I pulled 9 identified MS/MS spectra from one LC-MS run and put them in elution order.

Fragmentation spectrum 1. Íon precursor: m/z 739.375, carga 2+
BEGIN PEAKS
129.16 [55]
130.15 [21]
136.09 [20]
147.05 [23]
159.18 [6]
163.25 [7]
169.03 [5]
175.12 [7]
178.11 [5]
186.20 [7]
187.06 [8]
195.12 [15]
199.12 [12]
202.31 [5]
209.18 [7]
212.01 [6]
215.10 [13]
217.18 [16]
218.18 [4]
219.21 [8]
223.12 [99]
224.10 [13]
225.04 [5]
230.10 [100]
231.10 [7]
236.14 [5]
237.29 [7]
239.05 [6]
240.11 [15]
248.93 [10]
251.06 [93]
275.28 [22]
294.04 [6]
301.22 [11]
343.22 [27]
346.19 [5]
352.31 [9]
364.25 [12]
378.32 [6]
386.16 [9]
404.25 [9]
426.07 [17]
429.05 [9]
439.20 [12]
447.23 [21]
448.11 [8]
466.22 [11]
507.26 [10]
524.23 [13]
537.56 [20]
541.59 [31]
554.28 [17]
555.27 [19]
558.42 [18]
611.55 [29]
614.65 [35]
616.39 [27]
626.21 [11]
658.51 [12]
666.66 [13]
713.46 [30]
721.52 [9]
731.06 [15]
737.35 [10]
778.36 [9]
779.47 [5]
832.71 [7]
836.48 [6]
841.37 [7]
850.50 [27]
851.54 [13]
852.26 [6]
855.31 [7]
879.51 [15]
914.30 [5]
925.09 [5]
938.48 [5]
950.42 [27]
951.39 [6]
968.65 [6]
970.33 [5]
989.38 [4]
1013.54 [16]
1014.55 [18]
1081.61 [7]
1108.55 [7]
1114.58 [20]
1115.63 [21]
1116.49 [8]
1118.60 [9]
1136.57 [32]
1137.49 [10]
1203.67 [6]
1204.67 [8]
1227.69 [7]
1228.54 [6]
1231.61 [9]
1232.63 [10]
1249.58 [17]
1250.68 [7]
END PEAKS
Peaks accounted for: 147.05 -> y1 +K | 275.28 -> y2 +K | 404.25 -> y3 +E | 713.46 -> y6 +ATH | 850.50 -> y7 +H | 1013.54 -> y8 +Y | 507.26 -> y8^2 | 1114.58 -> y9 +T | 1227.69 -> y10 +L | 614.65 -> y10^2 | 251.06 -> b2 +SY | 364.25 -> b3 +L | 836.48 -> b7 | 1203.67 -> b10 +THE | 129.16 -> y1-H2O | 346.19 -> b3-H2O | 447.23 -> b4-H2O | 223.12 -> a2 | 737.35 -> a6 | 136.09 -> imm(Y) | 448.11 -> b4-H2O M+1 | 851.54 -> y7 M+1 | 1228.54 -> y10 M+1
Possible peptides:
* SYLTYHATHEKK 0.99
Chemical formula: C67H100N18O20; Bond coverage: 9 of 11; Neutral mass: 1476.735 Da

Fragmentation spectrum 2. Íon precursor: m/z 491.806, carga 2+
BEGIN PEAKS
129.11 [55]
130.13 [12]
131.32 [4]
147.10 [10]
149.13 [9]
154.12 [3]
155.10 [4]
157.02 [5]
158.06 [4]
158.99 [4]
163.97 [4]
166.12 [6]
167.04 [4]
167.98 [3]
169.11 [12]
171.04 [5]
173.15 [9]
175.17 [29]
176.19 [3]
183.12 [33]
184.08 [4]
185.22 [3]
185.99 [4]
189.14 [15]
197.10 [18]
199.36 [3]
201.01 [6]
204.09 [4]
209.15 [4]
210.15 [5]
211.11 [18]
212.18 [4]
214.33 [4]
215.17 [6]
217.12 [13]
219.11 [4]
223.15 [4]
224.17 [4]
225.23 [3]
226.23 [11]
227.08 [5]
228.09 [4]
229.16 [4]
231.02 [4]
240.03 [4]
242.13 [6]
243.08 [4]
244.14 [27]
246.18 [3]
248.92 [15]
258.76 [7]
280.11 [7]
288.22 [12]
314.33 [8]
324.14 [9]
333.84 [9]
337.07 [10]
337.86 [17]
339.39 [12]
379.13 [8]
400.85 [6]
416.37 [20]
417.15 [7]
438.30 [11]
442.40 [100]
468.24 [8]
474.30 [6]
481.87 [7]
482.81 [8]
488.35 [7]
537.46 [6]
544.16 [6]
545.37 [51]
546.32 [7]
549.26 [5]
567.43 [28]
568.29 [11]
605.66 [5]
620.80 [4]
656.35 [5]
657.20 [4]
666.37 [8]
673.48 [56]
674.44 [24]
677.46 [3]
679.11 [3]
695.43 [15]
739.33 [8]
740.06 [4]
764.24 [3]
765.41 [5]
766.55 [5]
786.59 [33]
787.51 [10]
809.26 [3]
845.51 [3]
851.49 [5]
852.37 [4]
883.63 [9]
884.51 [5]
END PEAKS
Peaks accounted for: 175.17 -> y1 +R | 246.18 -> y2 +A | 416.37 -> y4 +AV | 545.37 -> y5 +E | 673.48 -> y6 +K | 786.59 -> y7 +L | 883.63 -> y8 +P | 442.40 -> y8^2 | 197.10 -> b2 +VP | 438.30 -> b4 +LK | 567.43 -> b5 +E | 229.16 -> y2-NH3 | 169.11 -> a2 | 546.32 -> y5 M+1 | 568.29 -> b5 M+1 | 674.44 -> y6 M+1 | 787.51 -> y7 M+1 | 884.51 -> y8 M+1
Possible peptides:
* VPLKEAVAR 0.99
Chemical formula: C44H79N13O12; Bond coverage: 7 of 8; Neutral mass: 981.597 Da

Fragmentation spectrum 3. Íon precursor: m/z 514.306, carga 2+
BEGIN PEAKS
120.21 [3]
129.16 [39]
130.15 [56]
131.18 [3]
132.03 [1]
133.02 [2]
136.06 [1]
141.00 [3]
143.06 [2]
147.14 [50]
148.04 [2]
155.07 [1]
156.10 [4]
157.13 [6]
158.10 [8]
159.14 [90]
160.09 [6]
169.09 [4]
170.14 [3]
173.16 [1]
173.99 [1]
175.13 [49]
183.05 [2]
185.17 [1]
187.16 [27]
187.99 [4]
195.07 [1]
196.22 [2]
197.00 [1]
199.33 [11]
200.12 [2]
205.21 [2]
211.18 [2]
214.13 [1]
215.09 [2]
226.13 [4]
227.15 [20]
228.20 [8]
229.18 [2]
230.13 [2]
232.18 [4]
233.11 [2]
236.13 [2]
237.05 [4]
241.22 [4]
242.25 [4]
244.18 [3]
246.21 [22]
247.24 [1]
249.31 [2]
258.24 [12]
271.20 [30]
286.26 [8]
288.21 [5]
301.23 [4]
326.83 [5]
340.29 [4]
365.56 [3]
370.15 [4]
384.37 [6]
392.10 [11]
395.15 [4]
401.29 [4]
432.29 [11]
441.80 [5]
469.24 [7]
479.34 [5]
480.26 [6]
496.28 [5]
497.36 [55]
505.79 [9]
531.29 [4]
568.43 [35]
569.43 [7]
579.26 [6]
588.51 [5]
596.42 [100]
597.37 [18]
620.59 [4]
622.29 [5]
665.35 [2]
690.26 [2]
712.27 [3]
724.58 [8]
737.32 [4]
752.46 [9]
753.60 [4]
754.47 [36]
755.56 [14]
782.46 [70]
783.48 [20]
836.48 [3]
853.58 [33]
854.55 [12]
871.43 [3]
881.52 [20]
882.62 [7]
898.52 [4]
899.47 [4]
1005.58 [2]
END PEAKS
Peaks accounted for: 147.14 -> y1 +K | 246.21 -> y2 +V | 432.29 -> y3 +W | 531.29 -> y4 +V | 244.18 -> b2 +RS | 301.23 -> b3 +G | 497.36 -> b5 +PV | 596.42 -> b6 +V | 782.46 -> b7 +W | 881.52 -> b8 +V | 130.15 -> y1-NH3 | 226.13 -> b2-H2O | 227.15 -> b2-NH3 | 479.34 -> b5-H2O | 480.26 -> b5-NH3 | 579.26 -> b6-NH3 | 129.16 -> a1 | 159.14 -> imm(W) | 597.37 -> b6 M+1 | 783.48 -> b7 M+1 | 882.62 -> b8 M+1
Possible peptides:
* RSGPVVWVK 0.99
Chemical formula: C48H78N14O11; Bond coverage: 6 of 8; Neutral mass: 1026.597 Da

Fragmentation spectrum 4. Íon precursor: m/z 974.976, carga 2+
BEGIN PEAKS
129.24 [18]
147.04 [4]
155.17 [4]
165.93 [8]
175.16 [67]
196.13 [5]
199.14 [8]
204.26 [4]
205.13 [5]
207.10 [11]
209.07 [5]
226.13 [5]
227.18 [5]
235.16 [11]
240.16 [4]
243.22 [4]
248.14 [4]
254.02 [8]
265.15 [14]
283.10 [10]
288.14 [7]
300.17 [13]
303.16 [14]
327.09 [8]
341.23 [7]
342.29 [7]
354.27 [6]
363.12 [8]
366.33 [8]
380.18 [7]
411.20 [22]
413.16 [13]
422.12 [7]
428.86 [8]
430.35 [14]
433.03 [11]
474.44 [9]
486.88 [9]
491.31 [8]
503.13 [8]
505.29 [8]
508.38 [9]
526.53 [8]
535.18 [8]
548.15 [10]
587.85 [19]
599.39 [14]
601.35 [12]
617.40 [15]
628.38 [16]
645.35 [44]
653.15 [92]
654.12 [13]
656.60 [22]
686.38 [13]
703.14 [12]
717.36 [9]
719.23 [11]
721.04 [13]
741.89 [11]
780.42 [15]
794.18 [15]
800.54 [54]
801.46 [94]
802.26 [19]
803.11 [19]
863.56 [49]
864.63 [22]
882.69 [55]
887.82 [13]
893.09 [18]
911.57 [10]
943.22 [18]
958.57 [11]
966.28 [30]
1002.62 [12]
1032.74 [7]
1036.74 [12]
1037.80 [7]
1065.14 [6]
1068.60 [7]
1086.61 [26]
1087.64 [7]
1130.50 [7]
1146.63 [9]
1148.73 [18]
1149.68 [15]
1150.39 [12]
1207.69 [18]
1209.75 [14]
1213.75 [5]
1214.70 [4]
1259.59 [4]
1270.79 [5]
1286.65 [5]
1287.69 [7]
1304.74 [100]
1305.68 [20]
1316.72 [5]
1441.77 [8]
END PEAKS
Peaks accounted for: 175.16 -> y1 +R | 303.16 -> y2 +K | 1207.69 -> y11 | 1304.74 -> y12 +P | 653.15 -> y12^2 | 1441.77 -> y13 +H | 155.17 -> b2 +GP | 283.10 -> b3 +Q | 411.20 -> b4 +Q | 508.38 -> b5 +P | 645.35 -> b6 +H | 1146.63 -> b10 | 1259.59 -> b11 +I | 1316.72 -> b12 +G | 1286.65 -> y12-H2O | 1287.69 -> y12-NH3 | 265.15 -> b3-H2O | 491.31 -> b5-NH3 | 628.38 -> b6-NH3 | 617.40 -> a6 | 966.28 -> prec-H2O^2 | 1305.68 -> y12 M+1
Possible peptides:
* GPQQPHPPFC[Carbamidomethyl]IGGSGEKR 0.99
Chemical formula: C84H129N27O25S; Bond coverage: 11 of 17; Neutral mass: 1947.937 Da

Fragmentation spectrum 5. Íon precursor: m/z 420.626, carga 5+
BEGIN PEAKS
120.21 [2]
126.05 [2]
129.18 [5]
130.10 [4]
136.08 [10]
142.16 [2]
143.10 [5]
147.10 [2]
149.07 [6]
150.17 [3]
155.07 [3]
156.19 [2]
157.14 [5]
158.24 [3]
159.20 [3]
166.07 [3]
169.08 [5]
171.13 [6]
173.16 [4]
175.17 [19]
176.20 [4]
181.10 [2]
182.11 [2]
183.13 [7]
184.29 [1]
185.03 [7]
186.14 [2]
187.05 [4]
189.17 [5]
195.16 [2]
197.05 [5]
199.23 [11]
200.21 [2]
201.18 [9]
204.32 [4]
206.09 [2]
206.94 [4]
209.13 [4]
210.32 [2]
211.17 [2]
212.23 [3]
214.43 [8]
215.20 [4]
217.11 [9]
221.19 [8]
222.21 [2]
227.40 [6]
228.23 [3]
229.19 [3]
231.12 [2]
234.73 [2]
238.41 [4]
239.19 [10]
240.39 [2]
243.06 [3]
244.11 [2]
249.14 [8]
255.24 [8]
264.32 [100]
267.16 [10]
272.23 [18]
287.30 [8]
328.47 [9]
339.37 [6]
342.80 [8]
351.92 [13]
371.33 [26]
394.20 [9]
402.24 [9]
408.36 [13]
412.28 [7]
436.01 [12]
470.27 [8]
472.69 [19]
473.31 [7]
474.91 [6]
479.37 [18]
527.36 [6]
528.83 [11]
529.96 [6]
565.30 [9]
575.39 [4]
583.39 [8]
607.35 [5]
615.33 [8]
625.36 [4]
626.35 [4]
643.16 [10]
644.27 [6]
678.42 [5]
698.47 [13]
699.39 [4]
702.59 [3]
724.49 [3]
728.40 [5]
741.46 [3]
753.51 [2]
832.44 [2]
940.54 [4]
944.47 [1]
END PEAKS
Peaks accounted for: 175.17 -> y1 +R | 272.23 -> y2 +P | 527.36 -> y4 +VR | 264.32 -> y4^2 | 741.46 -> y6 +VD | 371.33 -> y6^2 | 436.01 -> y7^2 +E | 479.37 -> y8^2 +S | 528.83 -> y9^2 +V | 643.16 -> y11^2 +EV | 243.06 -> b2 +IE | 607.35 -> b5 +HQV | 678.42 -> b6 +A | 408.36 -> b7^2 +H | 944.47 -> b8 +E | 472.69 -> b8^2
Possible peptides:
* IEHQVAHEVVSEVDVRPR 0.99
Chemical formula: C90H147N29O29; Bond coverage: 12 of 17; Neutral mass: 2098.094 Da

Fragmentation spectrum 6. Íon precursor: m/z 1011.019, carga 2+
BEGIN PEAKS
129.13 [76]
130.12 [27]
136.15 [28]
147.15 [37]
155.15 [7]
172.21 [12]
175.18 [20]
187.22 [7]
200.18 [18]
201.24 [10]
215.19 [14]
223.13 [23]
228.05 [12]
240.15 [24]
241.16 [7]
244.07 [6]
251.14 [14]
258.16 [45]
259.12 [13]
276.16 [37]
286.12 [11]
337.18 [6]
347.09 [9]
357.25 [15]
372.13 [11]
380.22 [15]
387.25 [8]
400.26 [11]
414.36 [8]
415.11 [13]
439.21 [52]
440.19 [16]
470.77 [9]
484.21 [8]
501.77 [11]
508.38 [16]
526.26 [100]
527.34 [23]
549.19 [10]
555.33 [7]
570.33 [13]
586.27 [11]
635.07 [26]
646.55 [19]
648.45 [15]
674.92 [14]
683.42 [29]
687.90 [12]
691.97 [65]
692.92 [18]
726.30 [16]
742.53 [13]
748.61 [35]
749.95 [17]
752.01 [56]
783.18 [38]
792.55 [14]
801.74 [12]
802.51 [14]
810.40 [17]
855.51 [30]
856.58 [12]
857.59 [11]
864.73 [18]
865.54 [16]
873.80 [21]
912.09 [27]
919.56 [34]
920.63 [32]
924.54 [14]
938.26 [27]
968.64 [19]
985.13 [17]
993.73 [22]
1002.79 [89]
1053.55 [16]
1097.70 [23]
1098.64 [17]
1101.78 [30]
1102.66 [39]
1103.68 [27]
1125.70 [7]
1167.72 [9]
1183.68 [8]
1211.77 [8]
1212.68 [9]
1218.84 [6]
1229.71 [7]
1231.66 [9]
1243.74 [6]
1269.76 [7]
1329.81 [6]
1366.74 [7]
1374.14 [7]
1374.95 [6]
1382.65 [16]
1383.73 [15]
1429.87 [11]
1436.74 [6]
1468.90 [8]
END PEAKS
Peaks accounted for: 147.15 -> y1 +K | 276.16 -> y2 +E | 439.21 -> y3 +Y | 526.26 -> y4 +S | 810.40 -> y7 +GNI | 924.54 -> y8 +N | 1053.55 -> y9 +E | 200.18 -> b2 +AK | 400.26 -> b4 +AE | 586.27 -> b6 +AD | 742.53 -> b7 +R | 855.51 -> b8 +L | 968.64 -> b9 +I | 1097.70 -> b10 +E | 1211.77 -> b11 +N | 1382.65 -> b13 +GN | 691.97 -> b13^2 | 748.61 -> b14^2 +I | 129.13 -> y1-H2O | 258.16 -> y2-H2O | 172.21 -> a2 | 1183.68 -> a11 | 136.15 -> imm(Y) | 440.19 -> y3 M+1 | 527.34 -> y4 M+1 | 856.58 -> b8 M+1 | 1098.64 -> b10 M+1 | 1383.73 -> b13 M+1
Possible peptides:
* AKAEADRLIENGNISYEK 0.99
Chemical formula: C86H141N25O31; Bond coverage: 13 of 17; Neutral mass: 2020.023 Da

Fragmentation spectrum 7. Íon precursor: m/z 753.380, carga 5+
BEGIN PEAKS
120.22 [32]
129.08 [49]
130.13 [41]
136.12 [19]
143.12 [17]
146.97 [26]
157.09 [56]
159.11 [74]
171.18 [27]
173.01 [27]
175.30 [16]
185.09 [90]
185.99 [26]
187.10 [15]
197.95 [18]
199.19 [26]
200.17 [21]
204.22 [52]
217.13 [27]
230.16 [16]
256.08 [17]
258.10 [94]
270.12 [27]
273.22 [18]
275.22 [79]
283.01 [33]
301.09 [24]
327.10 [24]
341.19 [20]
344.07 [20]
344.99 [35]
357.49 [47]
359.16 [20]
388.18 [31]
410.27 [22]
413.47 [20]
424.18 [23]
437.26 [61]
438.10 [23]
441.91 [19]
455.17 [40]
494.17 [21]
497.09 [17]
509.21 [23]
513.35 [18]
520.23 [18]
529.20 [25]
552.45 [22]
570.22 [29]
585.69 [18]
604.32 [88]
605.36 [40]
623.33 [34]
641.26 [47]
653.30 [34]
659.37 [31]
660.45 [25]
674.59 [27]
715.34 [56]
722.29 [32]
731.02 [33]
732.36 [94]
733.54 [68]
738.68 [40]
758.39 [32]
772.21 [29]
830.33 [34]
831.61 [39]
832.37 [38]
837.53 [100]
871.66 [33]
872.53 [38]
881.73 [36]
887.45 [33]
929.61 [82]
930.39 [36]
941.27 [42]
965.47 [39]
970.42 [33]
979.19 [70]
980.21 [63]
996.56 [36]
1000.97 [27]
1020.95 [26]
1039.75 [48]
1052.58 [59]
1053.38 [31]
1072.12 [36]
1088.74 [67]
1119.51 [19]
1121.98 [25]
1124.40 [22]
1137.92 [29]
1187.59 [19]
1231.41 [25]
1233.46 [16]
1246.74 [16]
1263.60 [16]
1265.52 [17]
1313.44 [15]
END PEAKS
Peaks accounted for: 204.22 -> y2 +GK | 275.22 -> y3 +A | 388.18 -> y4 +L | 604.32 -> y6 +SE | 732.36 -> y7 +Q | 831.61 -> y8 +V | 1263.60 -> y12 | 941.27 -> y26^3 | 970.42 -> y27^3 +S | 129.08 -> b2 +AG | 301.09 -> b4 +AT | 659.37 -> b7 +TAW | 758.39 -> b8 +V | 1187.59 -> b34^3 | 273.22 -> a4 | 120.22 -> imm(F) | 136.12 -> imm(Y) | 159.11 -> imm(W) | 605.36 -> y6 M+1
Possible peptides:
* AGATTAWVPSPTAATLHAMHYHQVDVFAVQSELAGK 0.99
Chemical formula: C169H256N46O50S; Bond coverage: 13 of 35; Neutral mass: 3761.864 Da

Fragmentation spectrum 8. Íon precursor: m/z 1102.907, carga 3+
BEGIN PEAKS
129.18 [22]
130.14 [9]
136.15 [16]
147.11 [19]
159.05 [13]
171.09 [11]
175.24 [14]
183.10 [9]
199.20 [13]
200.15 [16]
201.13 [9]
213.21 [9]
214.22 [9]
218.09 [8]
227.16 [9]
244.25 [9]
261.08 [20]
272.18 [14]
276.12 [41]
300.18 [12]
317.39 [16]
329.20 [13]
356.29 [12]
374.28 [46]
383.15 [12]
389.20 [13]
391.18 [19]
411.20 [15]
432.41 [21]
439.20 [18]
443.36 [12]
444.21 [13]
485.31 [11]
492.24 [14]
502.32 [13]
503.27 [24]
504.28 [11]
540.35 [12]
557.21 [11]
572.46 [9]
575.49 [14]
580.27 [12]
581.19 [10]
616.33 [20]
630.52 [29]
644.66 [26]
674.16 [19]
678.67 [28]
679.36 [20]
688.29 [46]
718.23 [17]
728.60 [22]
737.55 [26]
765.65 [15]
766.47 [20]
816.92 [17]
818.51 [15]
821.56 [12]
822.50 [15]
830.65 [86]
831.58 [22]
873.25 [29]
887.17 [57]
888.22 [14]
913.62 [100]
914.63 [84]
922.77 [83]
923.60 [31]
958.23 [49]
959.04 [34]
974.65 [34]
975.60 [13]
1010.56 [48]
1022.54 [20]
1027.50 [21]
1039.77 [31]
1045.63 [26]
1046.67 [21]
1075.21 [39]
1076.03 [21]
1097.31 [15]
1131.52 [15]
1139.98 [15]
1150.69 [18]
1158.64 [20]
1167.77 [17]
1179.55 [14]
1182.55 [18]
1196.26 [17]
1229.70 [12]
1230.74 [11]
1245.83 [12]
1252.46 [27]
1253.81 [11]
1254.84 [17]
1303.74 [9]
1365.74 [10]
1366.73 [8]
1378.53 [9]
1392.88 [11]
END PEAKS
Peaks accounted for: 147.11 -> y1 +K | 317.39 -> y3 +AV | 432.41 -> y4 +D | 818.51 -> y8 | 974.65 -> y10 +GV | 1045.63 -> y11 +A | 1158.64 -> y12 +I | 1229.70 -> y13 +A | 1392.88 -> y14 +Y | 1010.56 -> y21^2 | 1022.54 -> b10 | 1150.69 -> b12 +AG | 644.66 -> b13^2 +H | 688.29 -> b14^2 +S | 737.55 -> b15^2 +V | 830.65 -> b17^2 +GE | 887.17 -> b18^2 +I | 922.77 -> b19^2 +A | 958.23 -> b20^2 +A | 1039.77 -> b21^2 +Y | 1075.21 -> b22^2 +A | 913.62 -> b19-H2O^2 | 129.18 -> a1 or y1-H2O | 580.27 -> b6 or y12^2 | 1097.31 -> prec-H2O^3 | 136.15 -> imm(Y) | 975.60 -> y10 M+1 | 1046.67 -> y11 M+1 | 1230.74 -> y13 M+1
Possible peptides:
* RGHSAAETIVAGHSVGEIAAYAIAGVISADDAVK 0.95
Chemical formula: C143H232N42O48; Bond coverage: 17 of 33; Neutral mass: 3305.699 Da

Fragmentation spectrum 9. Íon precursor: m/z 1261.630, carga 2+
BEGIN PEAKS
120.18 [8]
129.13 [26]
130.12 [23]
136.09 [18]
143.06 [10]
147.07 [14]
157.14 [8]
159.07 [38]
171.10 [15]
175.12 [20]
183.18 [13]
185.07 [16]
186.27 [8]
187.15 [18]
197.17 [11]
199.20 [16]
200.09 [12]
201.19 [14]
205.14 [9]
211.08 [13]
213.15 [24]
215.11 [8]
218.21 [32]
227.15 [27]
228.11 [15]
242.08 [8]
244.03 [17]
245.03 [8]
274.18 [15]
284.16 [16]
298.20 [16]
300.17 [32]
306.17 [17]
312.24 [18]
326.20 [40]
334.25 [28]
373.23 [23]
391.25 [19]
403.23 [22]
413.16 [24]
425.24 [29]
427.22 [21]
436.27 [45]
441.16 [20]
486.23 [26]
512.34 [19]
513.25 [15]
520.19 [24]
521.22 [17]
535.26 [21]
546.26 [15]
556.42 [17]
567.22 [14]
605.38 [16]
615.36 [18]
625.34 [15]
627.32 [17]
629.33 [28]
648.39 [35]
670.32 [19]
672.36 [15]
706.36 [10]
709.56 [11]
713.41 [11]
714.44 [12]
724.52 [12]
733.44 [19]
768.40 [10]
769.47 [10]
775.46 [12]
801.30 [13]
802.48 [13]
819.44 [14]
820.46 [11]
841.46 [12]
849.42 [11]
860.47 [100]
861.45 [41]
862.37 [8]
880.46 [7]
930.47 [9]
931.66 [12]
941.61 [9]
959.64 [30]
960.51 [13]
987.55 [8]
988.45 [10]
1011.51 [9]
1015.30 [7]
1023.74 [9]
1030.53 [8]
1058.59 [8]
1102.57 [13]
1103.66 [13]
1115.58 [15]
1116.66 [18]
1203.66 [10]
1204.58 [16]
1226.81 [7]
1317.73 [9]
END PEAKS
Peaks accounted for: 147.07 -> y1 +K | 218.21 -> y2 +A | 436.27 -> y4 +SM | 535.26 -> y5 +V | 648.39 -> y6 +I | 860.47 -> y8 +PD | 959.64 -> y9 +V | 1058.59 -> y10 +V | 1115.58 -> y11 +G | 171.10 -> b2 +LG | 300.17 -> b3 +E | 486.23 -> b4 +W | 819.44 -> b6 +FW | 880.46 -> b15^2 | 129.13 -> y1-H2O | 1226.81 -> y12-NH3 | 615.36 -> b5-H2O | 801.30 -> b6-H2O | 143.06 -> a2 | 605.38 -> a5 | 120.18 -> imm(F) | 159.07 -> imm(W) | 861.45 -> y8 M+1 | 960.51 -> y9 M+1
Possible peptides:
* LGEWFWGFQQQGVVPDIVSMAK 0.99
Chemical formula: C119H172N28O31S; Bond coverage: 14 of 21; Neutral mass: 2521.245 Da

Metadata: Taxonomy: Mycolicibacterium smegmatis. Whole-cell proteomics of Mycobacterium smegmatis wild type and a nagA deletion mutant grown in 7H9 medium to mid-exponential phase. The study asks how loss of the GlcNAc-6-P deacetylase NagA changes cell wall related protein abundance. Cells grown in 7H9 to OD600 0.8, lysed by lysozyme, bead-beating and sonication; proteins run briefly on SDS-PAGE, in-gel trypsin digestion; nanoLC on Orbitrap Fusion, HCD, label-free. Recorded for this sample: material: whole cells; medium: Middlebrook 7H9; time: mid-exponential phase (OD600 0.8); genotype: wild type. The sample was digested using trypsin. Spectrometer: Orbitrap Fusion. Fragment tolerance: 0.5 m/z.